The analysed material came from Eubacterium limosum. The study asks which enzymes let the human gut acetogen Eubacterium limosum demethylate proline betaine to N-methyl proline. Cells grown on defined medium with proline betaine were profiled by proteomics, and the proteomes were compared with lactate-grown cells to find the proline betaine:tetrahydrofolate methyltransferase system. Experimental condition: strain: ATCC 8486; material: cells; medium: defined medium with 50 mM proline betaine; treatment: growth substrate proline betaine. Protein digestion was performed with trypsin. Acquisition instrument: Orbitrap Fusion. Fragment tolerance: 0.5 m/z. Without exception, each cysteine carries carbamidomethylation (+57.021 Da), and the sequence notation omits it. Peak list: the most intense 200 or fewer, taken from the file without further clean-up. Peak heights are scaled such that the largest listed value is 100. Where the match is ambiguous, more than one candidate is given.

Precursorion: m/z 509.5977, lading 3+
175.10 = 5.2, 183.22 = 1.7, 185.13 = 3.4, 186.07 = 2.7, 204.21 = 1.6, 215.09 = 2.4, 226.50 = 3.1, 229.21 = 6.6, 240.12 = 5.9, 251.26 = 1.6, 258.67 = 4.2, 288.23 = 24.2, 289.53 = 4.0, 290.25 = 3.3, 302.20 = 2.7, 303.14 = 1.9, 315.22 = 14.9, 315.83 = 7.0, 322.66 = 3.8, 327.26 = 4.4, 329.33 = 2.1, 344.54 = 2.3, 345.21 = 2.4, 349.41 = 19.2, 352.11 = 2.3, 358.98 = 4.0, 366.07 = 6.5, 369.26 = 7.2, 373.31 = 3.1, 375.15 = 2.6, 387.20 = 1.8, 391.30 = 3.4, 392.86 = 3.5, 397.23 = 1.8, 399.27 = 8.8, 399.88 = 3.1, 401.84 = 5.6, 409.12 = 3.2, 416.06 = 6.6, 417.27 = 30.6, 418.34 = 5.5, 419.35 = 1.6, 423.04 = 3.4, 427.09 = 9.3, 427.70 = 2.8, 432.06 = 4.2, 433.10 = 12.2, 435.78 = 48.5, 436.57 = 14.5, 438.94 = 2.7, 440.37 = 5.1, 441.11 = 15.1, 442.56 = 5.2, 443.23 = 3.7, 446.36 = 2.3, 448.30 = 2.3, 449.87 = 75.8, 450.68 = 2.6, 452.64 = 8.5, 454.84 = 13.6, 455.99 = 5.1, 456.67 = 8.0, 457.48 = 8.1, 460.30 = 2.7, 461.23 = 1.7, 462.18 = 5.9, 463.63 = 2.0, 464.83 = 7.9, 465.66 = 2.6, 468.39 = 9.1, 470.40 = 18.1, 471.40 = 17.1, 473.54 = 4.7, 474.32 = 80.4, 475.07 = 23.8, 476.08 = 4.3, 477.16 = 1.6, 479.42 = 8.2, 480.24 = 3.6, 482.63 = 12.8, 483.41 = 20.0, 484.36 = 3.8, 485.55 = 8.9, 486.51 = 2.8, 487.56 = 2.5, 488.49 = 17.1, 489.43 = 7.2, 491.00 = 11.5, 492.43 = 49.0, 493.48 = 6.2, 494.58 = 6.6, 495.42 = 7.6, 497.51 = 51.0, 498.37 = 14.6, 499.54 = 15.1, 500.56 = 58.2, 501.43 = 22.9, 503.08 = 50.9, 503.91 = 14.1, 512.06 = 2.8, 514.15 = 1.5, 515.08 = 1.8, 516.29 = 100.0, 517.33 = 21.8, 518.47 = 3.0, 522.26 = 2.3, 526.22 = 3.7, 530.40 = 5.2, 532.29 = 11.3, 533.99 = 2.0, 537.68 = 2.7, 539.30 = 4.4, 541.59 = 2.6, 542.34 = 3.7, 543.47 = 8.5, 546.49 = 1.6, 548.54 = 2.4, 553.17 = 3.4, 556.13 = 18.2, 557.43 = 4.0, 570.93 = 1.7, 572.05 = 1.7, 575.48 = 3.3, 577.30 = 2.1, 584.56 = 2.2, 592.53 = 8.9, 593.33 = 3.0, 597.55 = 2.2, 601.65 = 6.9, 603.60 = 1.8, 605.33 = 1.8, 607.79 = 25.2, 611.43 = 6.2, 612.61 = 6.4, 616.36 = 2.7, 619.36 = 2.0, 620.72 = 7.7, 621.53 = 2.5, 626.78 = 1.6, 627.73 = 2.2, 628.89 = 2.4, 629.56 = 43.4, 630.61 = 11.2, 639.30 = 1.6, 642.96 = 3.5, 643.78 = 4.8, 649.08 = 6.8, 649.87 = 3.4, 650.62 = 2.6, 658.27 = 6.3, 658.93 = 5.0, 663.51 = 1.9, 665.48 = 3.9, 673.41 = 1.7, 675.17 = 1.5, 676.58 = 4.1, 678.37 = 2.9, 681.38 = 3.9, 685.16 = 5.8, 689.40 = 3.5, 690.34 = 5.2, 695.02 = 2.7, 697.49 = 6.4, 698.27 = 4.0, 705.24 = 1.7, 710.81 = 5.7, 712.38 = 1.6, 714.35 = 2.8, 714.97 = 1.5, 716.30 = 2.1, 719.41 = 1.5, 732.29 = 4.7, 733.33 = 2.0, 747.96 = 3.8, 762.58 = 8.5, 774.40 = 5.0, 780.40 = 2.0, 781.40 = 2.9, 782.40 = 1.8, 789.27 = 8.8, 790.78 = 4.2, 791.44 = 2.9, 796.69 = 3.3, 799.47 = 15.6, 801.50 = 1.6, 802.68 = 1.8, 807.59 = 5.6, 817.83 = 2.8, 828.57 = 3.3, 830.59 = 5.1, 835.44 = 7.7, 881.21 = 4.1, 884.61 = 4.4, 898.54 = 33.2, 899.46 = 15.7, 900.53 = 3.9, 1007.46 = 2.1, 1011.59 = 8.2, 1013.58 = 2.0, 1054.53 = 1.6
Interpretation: DPNDDKNVIVEIR (confident)
Molecular formula: C64H107N19O24
Calculated monoisotopic mass: 1525.7736 Da
Intensity explained: 29%
Cleavages seen: 8 of 12
Precursor neutral mass: 1525.771 Da
Order not fixed by the main ion series: D1-N3, D5-N7
Peak labels:
- 175.10: y1 +R
- 288.23: y2 +I
- 417.27: y3 +E
- 516.29: y4 +V
- 629.56: y5 +I
- 543.47: y9++
- 327.26: b3 +DPN
- 799.47: b7
- 898.54: b8 +V
- 449.87: b8++
- 1011.59: b9 +I
- 556.13: b10++ +V
- 399.27: y3-H2O
- 497.51: b9-H2O++
- 418.34: y3 13C
- 517.33: y4 13C
- 630.61: y5 13C
- 899.46: b8 13C